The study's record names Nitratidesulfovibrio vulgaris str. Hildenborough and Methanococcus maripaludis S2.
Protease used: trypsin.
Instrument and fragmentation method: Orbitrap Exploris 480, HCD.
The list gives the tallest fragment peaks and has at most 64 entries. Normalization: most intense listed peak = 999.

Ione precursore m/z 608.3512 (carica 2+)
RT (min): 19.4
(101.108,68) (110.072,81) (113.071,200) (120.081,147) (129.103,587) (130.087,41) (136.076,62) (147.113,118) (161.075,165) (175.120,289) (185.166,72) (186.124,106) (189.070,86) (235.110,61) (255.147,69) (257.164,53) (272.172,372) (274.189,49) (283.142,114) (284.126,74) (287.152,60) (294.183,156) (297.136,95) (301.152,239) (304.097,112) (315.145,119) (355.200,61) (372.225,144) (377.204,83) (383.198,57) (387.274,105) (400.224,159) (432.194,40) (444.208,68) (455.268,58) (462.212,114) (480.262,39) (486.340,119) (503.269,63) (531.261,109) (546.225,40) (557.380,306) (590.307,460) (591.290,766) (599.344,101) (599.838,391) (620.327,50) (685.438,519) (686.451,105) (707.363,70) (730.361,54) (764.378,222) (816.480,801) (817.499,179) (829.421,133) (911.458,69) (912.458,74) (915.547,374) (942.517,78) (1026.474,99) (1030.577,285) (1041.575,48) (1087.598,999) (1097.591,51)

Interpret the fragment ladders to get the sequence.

The precursor's neutral mass is 1214.688 Da, given m/z 608.3512 and charge 2+.

The y series goes from the C-terminus, and its starting value is water plus a proton (19.018):
y1 175.120: +156.102 = R
y2 274.189: +99.069 = V
y3 387.274: +113.085 = L/I
y4 486.340: +99.066 = V
y5 557.380: +71.040 = A
y6 685.438: +128.058 = Q
y7 816.480: +131.042 = M
y8 915.547: +99.067 = V
y9 1030.577: +115.030 = D
y10 1087.598: +57.021 = G
Whole peptide (MH+) minus the last y ion: 128.10 = K

b ladder (N-terminus first), start = proton (1.007):
b2 186.124: +185.117 = a gap that may be G + K (this step gives no order)
b3 301.152: +115.028 = D
b4 400.224: +99.072 = V
b5 531.261: +131.037 = M
b7 730.361: +199.100 = a gap that may be A + Q (this step gives no order)
b8 829.421: +99.060 = V
b9 942.517: +113.096 = L/I
b10 1041.575: +99.058 = V
From the last b ion to the whole peptide (MH+ - H2O): 156.11 = R

Result: KGDVMQAVIVR, 1214.681 Da (calculated). Caveat: nothing in these steps tells L from I.

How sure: 99%
Assignments:
  101.108 a1
  175.120 y1
  186.124 b2
  257.164 y2-NH3
  274.189 y2
  283.142 b3-H2O
  284.126 b3-NH3
  301.152 b3
  372.225 a4
  383.198 b4-NH3
  387.274 y3
  400.224 b4
  486.340 y4
  503.269 a5
  531.261 b5
  557.380 y5
  599.344 prec-H2O++
  599.838 prec-NH3++
  685.438 y6
  730.361 b7
  816.480 y7
  829.421 b8
  915.547 y8
  942.517 b9
  1030.577 y9
  1041.575 b10
  1087.598 y10
Looks chimeric with: GMDFGSSGVTEK (2+), giving y1 147.113, b2 189.070, b3 304.097, y3 377.204, y6 620.327, y7 707.363, y8 764.378, y10 1026.474